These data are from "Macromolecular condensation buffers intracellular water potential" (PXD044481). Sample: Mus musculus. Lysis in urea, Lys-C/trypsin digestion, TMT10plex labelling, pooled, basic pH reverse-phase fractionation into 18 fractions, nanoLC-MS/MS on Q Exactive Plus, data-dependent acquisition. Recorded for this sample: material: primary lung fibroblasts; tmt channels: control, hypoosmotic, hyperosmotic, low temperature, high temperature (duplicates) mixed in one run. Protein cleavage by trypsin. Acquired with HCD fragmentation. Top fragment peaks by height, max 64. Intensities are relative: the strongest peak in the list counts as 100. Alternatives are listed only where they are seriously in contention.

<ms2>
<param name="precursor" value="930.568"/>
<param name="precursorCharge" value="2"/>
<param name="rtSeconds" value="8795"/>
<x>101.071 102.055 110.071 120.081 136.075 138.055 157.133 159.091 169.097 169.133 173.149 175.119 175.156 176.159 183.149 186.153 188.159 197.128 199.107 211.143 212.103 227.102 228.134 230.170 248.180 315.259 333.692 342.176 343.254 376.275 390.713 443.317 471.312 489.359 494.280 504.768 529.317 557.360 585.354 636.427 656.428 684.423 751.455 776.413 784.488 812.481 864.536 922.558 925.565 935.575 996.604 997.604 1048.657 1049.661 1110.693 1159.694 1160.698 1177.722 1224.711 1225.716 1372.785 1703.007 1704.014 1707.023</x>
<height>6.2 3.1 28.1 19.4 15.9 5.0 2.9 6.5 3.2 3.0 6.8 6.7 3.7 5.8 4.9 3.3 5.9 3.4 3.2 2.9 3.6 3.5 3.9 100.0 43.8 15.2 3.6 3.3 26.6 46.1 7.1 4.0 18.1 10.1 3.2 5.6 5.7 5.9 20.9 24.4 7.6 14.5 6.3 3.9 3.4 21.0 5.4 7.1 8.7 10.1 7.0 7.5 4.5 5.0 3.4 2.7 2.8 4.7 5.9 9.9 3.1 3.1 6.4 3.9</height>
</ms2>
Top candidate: [TMT6plex]-LQNVQIALDFLK[TMT6plex] - 99%
Modified residues: a TMT 6/10/11-plex tag on the N-terminus and a TMT 6/10/11-plex tag on K12; Elemental formula: C81[13C]8H148N18[15N]2O22; Share of listed intensity explained: 64%; Bond coverage: 11 of 11; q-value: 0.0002; Species: Mus musculus; Measured neutral mass: 1859.121 Da; Order not fixed by the main ion series: none
Fragment ions:
101.071 immonium Q
120.081 immonium F
228.134 int. VQ
230.170 intact tag
315.259 a(1)
342.176 int. QNV
343.254 b(1)
376.275 y(1)
443.317 a(2)
471.312 b(2)
489.359 y(2)
557.360 a(3)
585.354 b(3)
636.427 y(3)
656.428 a(4)
684.423 b(4)
751.455 y(4)
784.488 a(5)
812.481 b(5)
864.536 y(5)
925.565 b(6)
935.575 y(6)
996.604 b(7)
997.604 b(7) iso1
1048.657 y(7)
1049.661 y(7) iso1
1159.694 y(8)-NH3
1160.698 y(8)-NH3 iso1
1224.711 b(9)